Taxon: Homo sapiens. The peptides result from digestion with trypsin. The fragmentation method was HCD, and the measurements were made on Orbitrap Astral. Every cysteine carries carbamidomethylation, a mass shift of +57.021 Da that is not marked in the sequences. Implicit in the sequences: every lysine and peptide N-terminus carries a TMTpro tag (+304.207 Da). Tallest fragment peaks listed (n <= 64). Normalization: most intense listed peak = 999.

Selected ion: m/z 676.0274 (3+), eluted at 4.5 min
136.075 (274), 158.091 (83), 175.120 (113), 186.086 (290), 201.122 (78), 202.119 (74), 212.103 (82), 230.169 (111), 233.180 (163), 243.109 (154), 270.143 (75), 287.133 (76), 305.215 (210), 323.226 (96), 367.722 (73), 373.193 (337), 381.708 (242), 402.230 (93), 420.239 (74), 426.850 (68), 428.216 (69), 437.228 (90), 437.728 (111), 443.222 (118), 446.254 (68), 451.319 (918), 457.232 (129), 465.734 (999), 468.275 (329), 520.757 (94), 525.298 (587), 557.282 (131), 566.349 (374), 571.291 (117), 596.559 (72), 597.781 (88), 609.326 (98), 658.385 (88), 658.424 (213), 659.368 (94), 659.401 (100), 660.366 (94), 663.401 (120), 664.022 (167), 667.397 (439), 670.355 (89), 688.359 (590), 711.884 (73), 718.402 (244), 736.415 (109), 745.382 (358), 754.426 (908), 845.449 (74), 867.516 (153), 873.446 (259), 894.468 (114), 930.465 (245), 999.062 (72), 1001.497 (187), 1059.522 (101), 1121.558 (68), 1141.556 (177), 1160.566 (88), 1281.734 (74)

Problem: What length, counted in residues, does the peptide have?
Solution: The peptide has 14 residues.

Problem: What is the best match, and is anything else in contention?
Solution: YGYGQGAGTLSTDK
Probability: 99%
Alternative assignments: none

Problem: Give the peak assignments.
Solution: 451.32 y1, 566.35 y2, 667.40 y3, 754.43 y4, 867.52 y5, 468.28 b1, 525.30 b2, 688.36 b3, 745.38 b4, 873.45 b5, 930.47 b6, 1001.50 b7, 736.42 y4-18, 1141.56 b9-18, 660.37 a3, 845.45 a5, 670.36 prec-17(3+), 158.09 internal GQ-28, 186.09 internal GQ, 201.12 internal LS, 243.11 internal GQG, 287.13 internal GAGT, 136.08 Y immonium, 305.22 whole tag